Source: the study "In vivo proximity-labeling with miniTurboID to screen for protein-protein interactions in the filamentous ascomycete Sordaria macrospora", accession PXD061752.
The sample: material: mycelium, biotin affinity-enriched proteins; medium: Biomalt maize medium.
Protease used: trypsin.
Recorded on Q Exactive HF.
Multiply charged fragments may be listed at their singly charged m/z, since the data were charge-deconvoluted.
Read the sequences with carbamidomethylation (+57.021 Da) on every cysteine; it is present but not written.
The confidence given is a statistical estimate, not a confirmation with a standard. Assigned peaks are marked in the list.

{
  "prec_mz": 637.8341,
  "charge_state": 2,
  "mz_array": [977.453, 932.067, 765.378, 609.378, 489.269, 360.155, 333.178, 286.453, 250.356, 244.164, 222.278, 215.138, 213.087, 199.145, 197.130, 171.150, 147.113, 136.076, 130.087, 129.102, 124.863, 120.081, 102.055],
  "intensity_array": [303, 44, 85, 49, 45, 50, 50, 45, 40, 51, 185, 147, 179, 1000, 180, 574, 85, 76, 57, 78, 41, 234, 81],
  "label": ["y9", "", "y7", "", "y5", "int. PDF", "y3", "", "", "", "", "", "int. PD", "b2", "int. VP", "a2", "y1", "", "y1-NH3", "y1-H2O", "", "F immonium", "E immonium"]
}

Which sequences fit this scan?
1) VVVPDFEGVGEK: 99%